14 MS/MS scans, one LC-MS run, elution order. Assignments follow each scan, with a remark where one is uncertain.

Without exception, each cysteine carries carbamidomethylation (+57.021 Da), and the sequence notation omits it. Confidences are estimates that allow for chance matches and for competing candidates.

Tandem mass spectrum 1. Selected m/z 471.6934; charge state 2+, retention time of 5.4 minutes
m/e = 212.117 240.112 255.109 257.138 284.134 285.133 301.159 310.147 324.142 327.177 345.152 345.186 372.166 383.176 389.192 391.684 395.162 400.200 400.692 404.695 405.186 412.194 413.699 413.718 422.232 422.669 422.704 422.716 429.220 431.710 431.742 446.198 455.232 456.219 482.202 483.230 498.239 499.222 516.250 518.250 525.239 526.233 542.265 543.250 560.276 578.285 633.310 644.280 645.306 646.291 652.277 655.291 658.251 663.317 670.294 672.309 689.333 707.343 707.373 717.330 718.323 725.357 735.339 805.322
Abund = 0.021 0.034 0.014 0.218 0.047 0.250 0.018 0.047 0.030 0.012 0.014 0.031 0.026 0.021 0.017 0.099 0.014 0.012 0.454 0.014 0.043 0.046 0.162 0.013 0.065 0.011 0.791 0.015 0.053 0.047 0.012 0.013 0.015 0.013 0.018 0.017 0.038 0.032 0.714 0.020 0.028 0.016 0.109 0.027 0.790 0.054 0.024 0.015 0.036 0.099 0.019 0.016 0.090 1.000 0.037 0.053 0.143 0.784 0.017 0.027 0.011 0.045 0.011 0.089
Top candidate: HFSQTS(ph)R - 0.50; HFSQT(ph)SR - 0.40; HFS(ph)QTSR - 0.05
These differ only in where the modification sits.
Species: Homo sapiens
What each peak is, assuming the first:
mz,ion
257.138,a(2)
285.133,b(2)
345.186,y(3)-H3PO4
372.166,b(3)
422.704,precursor-H3PO4(2+)
560.276,y(5)-H3PO4
658.251,y(5)
670.294,b(6)-H3PO4
707.343,y(6)-H3PO4
805.322,y(6)

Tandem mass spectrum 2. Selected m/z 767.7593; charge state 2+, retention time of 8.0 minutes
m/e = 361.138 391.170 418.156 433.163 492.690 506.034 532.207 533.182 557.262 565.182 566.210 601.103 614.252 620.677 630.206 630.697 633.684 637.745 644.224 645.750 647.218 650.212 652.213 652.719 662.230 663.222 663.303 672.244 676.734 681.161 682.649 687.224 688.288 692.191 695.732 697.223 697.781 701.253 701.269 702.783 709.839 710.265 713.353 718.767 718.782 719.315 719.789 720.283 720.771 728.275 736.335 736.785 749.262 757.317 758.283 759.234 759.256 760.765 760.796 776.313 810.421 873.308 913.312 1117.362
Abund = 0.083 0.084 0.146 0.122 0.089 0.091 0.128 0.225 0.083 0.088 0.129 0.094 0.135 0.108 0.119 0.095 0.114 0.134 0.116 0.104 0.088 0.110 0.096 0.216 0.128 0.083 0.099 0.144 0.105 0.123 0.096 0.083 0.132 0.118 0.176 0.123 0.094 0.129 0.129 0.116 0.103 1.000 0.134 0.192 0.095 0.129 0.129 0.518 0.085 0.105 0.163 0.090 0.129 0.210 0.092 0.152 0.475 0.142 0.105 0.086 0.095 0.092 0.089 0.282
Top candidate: SGSGEDESS(ph)EDEAR - 0.80; SGSGEDES(ph)SEDEAR - 0.05
These differ only in where the modification sits.
Species: Homo sapiens
What each peak is, assuming the first:
mz,ion
418.156,b(5)
533.182,b(6)
644.224,b(7)-H2O
652.213,y(11)(2+)
662.230,b(7)
687.224,y(12)-NH3(2+)
688.288,y(6)-H3PO4
695.732,y(12)(2+)
718.767,precursor-H3PO4(2+)
749.262,b(8)
759.256,precursor-NH3(2+)
873.308,y(7)
1117.362,y(9)

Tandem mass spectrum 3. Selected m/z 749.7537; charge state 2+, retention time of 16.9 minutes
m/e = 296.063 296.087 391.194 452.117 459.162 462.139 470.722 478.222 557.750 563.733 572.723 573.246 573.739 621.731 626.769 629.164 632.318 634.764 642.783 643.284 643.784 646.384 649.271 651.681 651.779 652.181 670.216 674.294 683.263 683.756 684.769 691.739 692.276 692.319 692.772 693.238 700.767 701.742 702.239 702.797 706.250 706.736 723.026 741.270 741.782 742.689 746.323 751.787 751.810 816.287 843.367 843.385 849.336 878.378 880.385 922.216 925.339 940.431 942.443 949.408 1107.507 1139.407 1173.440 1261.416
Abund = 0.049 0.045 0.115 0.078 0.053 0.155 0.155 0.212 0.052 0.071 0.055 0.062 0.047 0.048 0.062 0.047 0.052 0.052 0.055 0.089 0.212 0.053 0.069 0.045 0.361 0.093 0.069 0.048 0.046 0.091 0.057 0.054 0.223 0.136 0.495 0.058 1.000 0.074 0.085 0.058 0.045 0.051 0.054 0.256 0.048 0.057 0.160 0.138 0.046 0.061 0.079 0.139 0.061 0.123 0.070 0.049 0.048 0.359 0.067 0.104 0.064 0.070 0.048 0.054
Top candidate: SAS(ph)S(ph)GAEGDVSSER - 0.75; S(ph)ASS(ph)GAEGDVSSER - 0.20; S(ph)AS(ph)SGAEGDVSSER - 0.05
These differ only in where the modification sits.
Species: Homo sapiens
What each peak is, assuming the first:
mz,ion
296.063,internal S(ph)GA
391.194,y(3)
452.117,b(5)-H3PO4
478.222,y(4)
621.731,y(12)-H3PO4(2+)
692.319,y(6)
700.767,precursor-H3PO4(2+)
706.250,y(13)(2+)
878.378,y(8)
922.216,b(9)
949.408,y(9)
1173.440,y(11)

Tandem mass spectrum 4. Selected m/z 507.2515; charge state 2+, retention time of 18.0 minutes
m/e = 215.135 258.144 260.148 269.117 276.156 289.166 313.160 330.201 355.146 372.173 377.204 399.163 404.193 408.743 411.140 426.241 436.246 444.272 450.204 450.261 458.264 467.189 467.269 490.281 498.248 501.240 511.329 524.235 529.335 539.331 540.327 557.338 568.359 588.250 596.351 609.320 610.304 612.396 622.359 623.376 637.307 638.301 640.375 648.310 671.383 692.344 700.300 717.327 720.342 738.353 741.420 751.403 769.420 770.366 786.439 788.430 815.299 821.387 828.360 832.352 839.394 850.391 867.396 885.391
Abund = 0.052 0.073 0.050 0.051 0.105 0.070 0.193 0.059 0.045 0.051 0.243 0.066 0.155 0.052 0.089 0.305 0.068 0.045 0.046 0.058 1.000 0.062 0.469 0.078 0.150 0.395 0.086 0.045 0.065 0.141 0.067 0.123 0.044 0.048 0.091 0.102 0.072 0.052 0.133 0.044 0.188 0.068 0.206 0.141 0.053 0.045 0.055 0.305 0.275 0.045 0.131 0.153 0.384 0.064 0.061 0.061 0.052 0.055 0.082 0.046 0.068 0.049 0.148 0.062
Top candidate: RSS(ph)LLTEK - 0.70; RS(ph)SLLTEK - 0.25
These differ only in where the modification sits.
Species: Homo sapiens
What each peak is, assuming the first:
mz,ion
258.144,y(2)-H2O
276.156,y(2)
313.160,b(3)-H3PO4
377.204,y(3)
411.140,b(3)
426.241,b(4)-H3PO4
458.264,precursor-H3PO4(2+)
490.281,y(4)
498.248,precursor-H2O(2+)
539.331,b(5)-H3PO4
637.307,b(5)
640.375,b(6)-H3PO4
720.342,b(6)-H2O
738.353,b(6)
769.420,b(7)-H3PO4
770.366,y(6)
839.394,y(7)-H2O
867.396,b(7)

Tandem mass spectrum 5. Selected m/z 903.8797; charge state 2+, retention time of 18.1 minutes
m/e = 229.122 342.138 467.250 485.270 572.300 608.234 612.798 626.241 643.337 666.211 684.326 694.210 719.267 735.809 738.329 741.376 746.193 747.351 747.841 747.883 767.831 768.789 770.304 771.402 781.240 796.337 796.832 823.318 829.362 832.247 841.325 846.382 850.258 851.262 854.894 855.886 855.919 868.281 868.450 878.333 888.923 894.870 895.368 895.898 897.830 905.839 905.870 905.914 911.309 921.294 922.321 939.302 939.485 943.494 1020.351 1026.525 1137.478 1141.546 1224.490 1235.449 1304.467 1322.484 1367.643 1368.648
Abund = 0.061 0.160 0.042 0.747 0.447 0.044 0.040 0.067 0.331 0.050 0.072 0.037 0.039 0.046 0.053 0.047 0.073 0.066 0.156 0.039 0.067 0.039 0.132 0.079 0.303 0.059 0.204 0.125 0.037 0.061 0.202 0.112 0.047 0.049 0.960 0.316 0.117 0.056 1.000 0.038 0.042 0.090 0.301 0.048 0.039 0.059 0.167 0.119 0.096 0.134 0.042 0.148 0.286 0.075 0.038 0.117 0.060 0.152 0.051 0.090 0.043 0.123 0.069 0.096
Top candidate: SQGS(ph)PEDSAPQASPGPSK - 0.98
Bond coverage: 11 of 17
Species: Homo sapiens
Order taken from the database: S1-Q2, P5-E6, P14-K18
What each peak is:
mz,ion
342.138,b(4)-H3PO4
485.270,y(5)
572.300,y(6)
643.337,y(7)
666.211,b(6)
684.326,y(14)(2+)
747.351,y(16)-H3PO4(2+)
767.831,y(15)(2+)
770.304,b(8)-H3PO4
771.402,y(8)
781.240,b(7)
796.337,y(16)(2+)
841.325,b(9)-H3PO4
850.258,b(8)-H2O
851.262,b(8)-NH3
854.894,precursor-H3PO4(2+)
868.281,b(8)
868.450,y(9)
894.870,precursor-H2O(2+)
895.368,precursor-NH3(2+)
911.309,a(9)
921.294,b(9)-H2O
939.302,b(9)
939.485,y(10)
1026.525,y(11)
1137.478,b(12)-H3PO4
1141.546,y(12)
1224.490,b(13)-H3PO4
1235.449,b(12)
1304.467,b(13)-H2O
1322.484,b(13)
1367.643,y(14)
1368.648,y(14) M+1

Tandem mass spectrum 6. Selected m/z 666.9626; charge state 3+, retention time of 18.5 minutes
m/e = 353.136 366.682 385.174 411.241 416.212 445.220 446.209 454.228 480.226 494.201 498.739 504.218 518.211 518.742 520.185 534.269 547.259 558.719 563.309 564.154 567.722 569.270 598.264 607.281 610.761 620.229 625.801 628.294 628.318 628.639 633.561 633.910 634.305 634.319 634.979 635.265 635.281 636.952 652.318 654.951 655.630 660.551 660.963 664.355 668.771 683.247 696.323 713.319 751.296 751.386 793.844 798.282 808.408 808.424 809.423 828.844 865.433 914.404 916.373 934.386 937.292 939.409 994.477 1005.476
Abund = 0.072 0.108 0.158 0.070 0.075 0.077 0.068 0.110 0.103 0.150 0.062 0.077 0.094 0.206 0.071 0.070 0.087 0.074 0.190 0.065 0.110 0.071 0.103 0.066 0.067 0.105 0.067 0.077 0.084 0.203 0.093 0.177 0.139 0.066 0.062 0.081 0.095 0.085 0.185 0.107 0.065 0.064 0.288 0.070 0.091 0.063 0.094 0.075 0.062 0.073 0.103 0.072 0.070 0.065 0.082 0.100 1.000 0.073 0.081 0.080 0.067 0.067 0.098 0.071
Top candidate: GNSRPGT(ph)PSAEGGSTSSTLR - 0.80; GNSRPGTPS(ph)AEGGSTSSTLR - 0.15; GNS(ph)RPGTPSAEGGSTSSTLR - 0.05
These differ only in where the modification sits.
Species: Homo sapiens
What each peak is, assuming the first:
mz,ion
454.228,b(10)-H3PO4(2+)
494.201,b(10)-H2O(2+)
518.742,b(11)-H3PO4(2+)
547.259,b(12)-H3PO4(2+)
558.719,b(11)-H2O(2+)
563.309,y(5)
567.722,b(11)(2+)
569.270,b(6)
634.305,precursor-H3PO4(3+)
652.318,b(7)-H3PO4
660.963,precursor-H2O(3+)
664.355,y(6)
713.319,b(16)-H3PO4(2+)
751.386,y(7)
808.408,y(8)
865.433,y(9)
914.404,y(18)(2+)
916.373,b(9)-H2O
934.386,b(9)
994.477,y(10)

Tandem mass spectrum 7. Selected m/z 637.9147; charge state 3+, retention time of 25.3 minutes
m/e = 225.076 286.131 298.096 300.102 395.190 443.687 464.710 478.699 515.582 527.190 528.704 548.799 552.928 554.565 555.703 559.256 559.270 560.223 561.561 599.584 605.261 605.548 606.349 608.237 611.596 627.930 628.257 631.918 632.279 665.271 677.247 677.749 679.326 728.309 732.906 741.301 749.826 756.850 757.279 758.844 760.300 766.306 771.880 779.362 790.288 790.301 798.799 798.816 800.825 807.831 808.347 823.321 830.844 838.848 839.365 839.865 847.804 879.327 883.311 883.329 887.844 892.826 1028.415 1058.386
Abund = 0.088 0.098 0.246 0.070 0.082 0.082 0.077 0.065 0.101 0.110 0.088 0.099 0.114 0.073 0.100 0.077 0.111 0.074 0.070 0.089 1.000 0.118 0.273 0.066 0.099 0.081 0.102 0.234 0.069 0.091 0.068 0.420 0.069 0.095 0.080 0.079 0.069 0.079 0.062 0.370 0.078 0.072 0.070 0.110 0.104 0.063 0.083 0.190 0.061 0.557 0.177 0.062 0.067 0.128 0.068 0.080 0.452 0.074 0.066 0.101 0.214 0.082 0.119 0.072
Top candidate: HCPGYRDS(ph)WNPEDAK - 0.99
Bond coverage: 8 of 14
Species: Homo sapiens
Order taken from the database: P3-D7, W9-N10, P11-E12
What each peak is:
mz,ion
298.096,b(2)
443.687,b(7)(2+)
464.710,y(8)-H3PO4(2+)
527.190,b(8)(2+)
559.270,y(5)
605.261,precursor-H3PO4(3+)
628.257,b(10)-H3PO4(2+)
631.918,precursor-H2O(3+)
677.247,b(10)(2+)
741.301,b(12)-H3PO4(2+)
758.844,y(13)-H3PO4(2+)
790.288,b(12)(2+)
798.816,b(13)-H3PO4(2+)
807.831,y(13)(2+)
838.848,y(14)-H3PO4(2+)
847.804,b(13)(2+)
879.327,y(14)-NH3(2+)
883.329,b(14)(2+)
887.844,y(14)(2+)

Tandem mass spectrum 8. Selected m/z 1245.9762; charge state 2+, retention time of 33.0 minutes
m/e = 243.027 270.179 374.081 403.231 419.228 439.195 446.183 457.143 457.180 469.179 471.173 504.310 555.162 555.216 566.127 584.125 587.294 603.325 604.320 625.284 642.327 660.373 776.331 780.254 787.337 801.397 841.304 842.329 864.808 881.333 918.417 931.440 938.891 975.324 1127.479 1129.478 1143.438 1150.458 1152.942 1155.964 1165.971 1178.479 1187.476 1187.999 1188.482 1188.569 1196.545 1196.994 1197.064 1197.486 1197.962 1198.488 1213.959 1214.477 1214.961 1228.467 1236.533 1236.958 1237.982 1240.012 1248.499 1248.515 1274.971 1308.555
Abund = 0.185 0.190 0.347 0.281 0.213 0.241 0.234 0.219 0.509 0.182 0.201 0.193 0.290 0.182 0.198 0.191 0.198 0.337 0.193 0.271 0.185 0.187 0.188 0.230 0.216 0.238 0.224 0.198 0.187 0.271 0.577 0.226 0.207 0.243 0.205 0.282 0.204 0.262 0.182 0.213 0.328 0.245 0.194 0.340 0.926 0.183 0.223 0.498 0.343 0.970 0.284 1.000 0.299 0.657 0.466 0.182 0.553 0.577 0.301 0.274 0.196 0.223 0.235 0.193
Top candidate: HS(ph)SYPAGTEDDEGM(ox)GEEPSPFR - 0.35; HSS(ph)YPAGTEDDEGM(ox)GEEPSPFR - 0.20
These differ only in where the modification sits.
What each peak is, assuming the first:
mz,ion
374.081,b(3)-H2O
457.180,b(4)-H3PO4
555.162,b(4)
603.325,y(5)
625.284,b(6)-H3PO4
881.333,b(8)
918.417,y(8)
1196.994,precursor-H3PO4(2+)
1197.486,precursor-H3PO4(2+) M+1
1236.958,precursor-H2O(2+)

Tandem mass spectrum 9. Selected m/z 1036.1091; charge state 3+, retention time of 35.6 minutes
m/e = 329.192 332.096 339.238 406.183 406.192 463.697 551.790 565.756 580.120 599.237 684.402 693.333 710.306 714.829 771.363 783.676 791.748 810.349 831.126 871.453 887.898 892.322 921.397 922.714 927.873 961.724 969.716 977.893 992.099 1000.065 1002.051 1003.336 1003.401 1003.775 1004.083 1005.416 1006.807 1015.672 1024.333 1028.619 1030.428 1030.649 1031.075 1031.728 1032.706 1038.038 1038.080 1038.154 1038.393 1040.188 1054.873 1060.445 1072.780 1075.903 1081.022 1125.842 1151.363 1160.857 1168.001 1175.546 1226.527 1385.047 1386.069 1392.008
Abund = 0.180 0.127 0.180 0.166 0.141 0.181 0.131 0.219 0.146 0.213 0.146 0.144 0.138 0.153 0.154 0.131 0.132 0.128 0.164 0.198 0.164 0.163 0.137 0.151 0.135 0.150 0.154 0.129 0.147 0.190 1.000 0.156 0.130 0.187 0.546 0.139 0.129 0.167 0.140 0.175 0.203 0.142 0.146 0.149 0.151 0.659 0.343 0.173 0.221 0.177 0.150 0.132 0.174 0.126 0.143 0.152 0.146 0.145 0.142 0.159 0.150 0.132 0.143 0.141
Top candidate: KPLPTAAAQCSFEDPDS(ph)AVDDRDSDYR - 0.20; KPLPTAAAQCS(ph)FEDPDSAVDDRDSDYR - 0.15; KPLPT(ph)AAAQCSFEDPDSAVDDRDSDYR - 0.10; KPLPTAAAQCSFEDPDSAVDDRDS(ph)DYR - 0.10
These differ only in where the modification sits.
What each peak is, assuming the first:
mz,ion
339.238,b(3)
406.192,y(6)(2+)
463.697,y(7)(2+)
1030.428,precursor-NH3(3+)
1226.527,b(22)(2+)
1385.047,b(25)(2+)

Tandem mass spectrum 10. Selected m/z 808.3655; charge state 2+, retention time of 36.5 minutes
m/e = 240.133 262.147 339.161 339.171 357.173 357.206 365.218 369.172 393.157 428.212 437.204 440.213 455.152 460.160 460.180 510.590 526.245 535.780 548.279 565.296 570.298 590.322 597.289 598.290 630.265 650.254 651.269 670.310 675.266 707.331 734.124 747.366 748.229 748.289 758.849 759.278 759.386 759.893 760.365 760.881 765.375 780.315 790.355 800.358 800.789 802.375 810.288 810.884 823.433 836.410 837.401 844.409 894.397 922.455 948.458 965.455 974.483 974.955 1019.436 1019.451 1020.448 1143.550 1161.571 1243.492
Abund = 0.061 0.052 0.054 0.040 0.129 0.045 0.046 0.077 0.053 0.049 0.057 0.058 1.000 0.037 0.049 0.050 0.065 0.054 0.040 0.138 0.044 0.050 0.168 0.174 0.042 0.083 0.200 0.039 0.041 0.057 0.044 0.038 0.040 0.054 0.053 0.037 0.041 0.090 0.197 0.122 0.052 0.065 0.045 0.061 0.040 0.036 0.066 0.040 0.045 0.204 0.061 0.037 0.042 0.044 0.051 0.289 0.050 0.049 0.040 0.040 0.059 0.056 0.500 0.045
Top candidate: EPVEAAPAAEPVPAS(ph)T - 0.85
Bond coverage: 6 of 15
Species: Homo sapiens
Order taken from the database: E1-A5, P7-A8, P11-V12, P13-T16
What each peak is:
mz,ion
240.133,internal AAP
357.173,y(4)-H3PO4
365.218,internal PVPA
437.204,b(4)-H2O
455.152,y(4)
526.245,b(5)
565.296,internal PVEAAP
597.289,b(6)
651.269,y(6)
747.366,b(8)-H2O
759.386,precursor-H3PO4(2+)
765.375,b(8)
780.315,y(7)
836.410,b(9)
965.455,b(10)
1019.451,y(10)
1143.550,b(12)-H2O
1161.571,b(12)

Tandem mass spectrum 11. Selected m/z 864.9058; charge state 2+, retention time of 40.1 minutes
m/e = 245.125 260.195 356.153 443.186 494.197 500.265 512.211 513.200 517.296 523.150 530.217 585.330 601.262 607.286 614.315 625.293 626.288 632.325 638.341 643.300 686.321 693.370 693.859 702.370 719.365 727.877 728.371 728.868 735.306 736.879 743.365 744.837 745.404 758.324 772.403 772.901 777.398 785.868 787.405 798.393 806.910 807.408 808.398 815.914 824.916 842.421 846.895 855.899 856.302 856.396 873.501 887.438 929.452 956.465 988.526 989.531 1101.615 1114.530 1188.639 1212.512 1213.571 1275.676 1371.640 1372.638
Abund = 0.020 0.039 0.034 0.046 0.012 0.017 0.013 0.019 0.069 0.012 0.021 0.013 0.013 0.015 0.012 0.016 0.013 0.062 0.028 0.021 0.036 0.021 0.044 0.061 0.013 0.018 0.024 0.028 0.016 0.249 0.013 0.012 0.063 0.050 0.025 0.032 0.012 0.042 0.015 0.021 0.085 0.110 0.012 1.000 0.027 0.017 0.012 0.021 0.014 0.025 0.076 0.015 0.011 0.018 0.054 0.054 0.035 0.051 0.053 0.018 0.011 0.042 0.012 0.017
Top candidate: SAS(ph)QSSLDKLDQELK - 0.99
Bond coverage: 11 of 14
Species: Homo sapiens
Order taken from the database: S1-A2, Q12-E13, L14-K15
What each peak is:
mz,ion
260.195,y(2)
356.153,b(4)-H3PO4
443.186,b(5)-H3PO4
500.265,y(4)-NH3
517.296,y(4)
523.150,b(5)-H2O
530.217,b(6)-H3PO4
614.315,y(5)-H2O
632.325,y(5)
638.341,y(11)(2+)
643.300,b(7)-H3PO4
686.321,b(13)-H3PO4(2+)
693.370,y(12)-H2O(2+)
693.859,y(12)-NH3(2+)
702.370,y(12)(2+)
728.371,y(6)-NH3
735.306,b(13)(2+)
736.879,y(13)-H3PO4(2+)
745.404,y(6)
758.324,b(8)-H3PO4
772.403,y(14)-H3PO4(2+)
772.901,y(14)-H3PO4(2+) M+1
785.868,y(13)(2+)
815.914,precursor-H3PO4(2+)
855.899,precursor-H2O(2+)
856.302,b(8)
856.396,precursor-NH3(2+)
873.501,y(7)
988.526,y(8)
989.531,y(8) M+1
1101.615,y(9)
1114.530,b(11)-H3PO4
1188.639,y(10)
1212.512,b(11)
1275.676,y(11)
1371.640,b(13)-H3PO4
1372.638,b(13)-H3PO4 M+1

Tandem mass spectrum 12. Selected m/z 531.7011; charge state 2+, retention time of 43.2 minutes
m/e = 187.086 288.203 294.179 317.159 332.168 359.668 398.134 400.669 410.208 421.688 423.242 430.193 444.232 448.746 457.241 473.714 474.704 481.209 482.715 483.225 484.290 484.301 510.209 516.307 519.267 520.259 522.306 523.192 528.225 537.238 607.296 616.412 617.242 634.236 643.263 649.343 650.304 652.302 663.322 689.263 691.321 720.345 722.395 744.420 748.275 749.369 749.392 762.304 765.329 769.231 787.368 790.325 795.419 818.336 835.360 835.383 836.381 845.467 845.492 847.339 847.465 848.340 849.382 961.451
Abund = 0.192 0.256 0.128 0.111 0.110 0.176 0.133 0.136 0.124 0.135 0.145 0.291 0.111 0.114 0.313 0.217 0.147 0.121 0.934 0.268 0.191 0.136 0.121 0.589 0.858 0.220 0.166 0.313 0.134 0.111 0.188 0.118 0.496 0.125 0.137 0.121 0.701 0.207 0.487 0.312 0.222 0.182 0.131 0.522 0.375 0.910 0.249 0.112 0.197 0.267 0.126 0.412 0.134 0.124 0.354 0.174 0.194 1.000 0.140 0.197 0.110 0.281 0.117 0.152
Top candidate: DWS(ph)HYFK - 0.95
Bond coverage: 2 of 6
Species: Homo sapiens
Order taken from the database: D1-H4, F6-K7
What each peak is:
mz,ion
294.179,y(2)
332.168,y(5)-H3PO4(2+)
457.241,y(3)
482.715,precursor-H3PO4(2+)
523.192,precursor-NH3(2+)
663.322,y(5)-H3PO4
769.231,b(5)
818.336,b(6)-H3PO4

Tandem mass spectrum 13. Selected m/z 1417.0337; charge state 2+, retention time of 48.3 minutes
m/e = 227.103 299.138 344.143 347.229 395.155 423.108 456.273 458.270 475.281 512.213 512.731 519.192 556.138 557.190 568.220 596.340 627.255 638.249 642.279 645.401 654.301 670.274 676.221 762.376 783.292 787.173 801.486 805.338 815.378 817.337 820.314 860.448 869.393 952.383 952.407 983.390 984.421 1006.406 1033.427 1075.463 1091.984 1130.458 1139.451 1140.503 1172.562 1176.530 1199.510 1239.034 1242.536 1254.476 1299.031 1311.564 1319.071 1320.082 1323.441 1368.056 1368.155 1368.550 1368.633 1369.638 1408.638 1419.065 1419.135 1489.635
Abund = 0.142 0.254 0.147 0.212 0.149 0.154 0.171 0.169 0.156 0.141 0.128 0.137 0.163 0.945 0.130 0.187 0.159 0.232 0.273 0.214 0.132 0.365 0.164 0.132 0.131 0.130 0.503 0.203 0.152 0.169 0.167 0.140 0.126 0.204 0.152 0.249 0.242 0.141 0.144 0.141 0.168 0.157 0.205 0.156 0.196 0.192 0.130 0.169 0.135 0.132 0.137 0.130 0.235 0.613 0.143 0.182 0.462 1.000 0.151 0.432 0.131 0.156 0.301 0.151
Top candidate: YYDDIYFDS(ph)DS(ph)EDEDRAVQVTK - 0.80; YYDDIY(ph)FDS(ph)DSEDEDRAVQVTK - 0.05
These differ only in where the modification sits.
Species: Homo sapiens
What each peak is, assuming the first:
mz,ion
299.138,a(2)
344.143,internal DDI
347.229,y(3)
475.281,y(4)
557.190,b(4)
642.279,a(5)
645.401,y(6)
670.274,b(5)
801.486,y(7)
1033.427,y(17)-H3PO4(2+)
1130.458,y(18)-NH3(2+)
1368.056,precursor-H3PO4(2+)

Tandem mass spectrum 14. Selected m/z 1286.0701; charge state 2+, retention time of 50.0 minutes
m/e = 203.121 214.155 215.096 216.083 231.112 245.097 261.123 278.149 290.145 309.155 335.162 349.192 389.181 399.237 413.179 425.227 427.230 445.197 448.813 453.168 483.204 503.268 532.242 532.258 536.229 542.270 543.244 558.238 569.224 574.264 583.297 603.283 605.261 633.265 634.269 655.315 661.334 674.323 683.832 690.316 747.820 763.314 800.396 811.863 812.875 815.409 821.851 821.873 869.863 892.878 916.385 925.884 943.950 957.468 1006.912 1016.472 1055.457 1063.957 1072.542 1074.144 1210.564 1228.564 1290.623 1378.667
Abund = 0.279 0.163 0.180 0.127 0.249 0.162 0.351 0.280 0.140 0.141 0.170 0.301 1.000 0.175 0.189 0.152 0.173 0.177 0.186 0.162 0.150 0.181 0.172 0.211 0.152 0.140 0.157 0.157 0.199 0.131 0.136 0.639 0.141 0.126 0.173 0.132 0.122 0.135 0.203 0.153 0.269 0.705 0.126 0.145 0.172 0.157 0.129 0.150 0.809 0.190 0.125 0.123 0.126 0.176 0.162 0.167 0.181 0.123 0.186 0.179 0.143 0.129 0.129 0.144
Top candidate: VMTIPYQPM(ox)PASS(ph)PVICAGGQDR - 0.75; VMTIPYQPM(ox)PAS(ph)SPVICAGGQDR - 0.15
These differ only in where the modification sits.
Species: Homo sapiens
What each peak is, assuming the first:
mz,ion
203.121,a(2)
231.112,b(2)
290.145,y(2)
389.181,internal PYQ
427.230,b(4)-H2O
532.242,y(5)
603.283,y(6)
633.265,internal PYQPM(ox)
747.820,y(14)(2+)
763.314,y(7)
815.409,b(7)-H2O
869.863,y(16)(2+)
1006.912,y(18)-NH3(2+)
1063.957,y(19)(2+)
1228.564,b(11)-NH3

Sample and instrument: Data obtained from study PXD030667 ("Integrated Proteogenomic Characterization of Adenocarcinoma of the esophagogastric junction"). Sample source (organism): Homo sapiens. For digestion, trypsin was used. These spectra were measured on autoflex.